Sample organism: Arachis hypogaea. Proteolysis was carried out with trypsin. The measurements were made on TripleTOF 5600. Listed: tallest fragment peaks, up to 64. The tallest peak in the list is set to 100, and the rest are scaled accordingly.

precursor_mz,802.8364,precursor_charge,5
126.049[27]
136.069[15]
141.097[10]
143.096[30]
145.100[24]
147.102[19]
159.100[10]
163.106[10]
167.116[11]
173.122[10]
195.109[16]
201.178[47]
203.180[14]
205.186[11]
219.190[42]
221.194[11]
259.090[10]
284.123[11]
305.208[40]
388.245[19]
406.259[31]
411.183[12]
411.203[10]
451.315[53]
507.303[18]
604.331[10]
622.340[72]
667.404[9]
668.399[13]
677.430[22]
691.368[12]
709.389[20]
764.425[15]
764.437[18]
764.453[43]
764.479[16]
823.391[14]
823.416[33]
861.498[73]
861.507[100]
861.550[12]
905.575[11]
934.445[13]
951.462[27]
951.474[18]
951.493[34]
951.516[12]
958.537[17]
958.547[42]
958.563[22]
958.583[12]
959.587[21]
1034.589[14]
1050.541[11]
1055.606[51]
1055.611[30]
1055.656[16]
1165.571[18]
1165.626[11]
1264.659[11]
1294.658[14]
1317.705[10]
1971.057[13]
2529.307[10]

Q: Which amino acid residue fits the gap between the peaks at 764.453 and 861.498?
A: Gap: 97.045 | Match: proline (P) | Residue mass: 97.053

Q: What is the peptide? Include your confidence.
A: (+304.21)-TTDSNQVDEPFK(+304.21)VEEAETVNIPPPPTDK(+304.21)
Certainty: 0.99

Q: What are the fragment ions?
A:
y1 +K(+304.21) 451.32
y3 +TD 667.40
y4 +P 764.45
y5 +P 861.50
y6 +P 958.55
y7 +P 1055.61
b1 +(+304.21)-T 406.26
b2 +T 507.30
b3 +D 622.34
b5 +SN 823.42
b6 +Q 951.47
b7 +V 1050.54
b8 +D 1165.57
b12 1971.06
b17++ 1264.66
b3-H2O 604.33
b4-H2O 691.37
b6-NH3 934.45
internal PFK(+304.21) 677.43
internal PFK(+304.21)VEE 1034.59

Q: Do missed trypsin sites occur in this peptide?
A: The peptide has 1, after K12.

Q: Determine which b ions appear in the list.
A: b1, b2, b3, b5, b6, b7, b8, b12 and b17.

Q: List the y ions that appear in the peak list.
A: y1, y3, y4, y5, y6 and y7.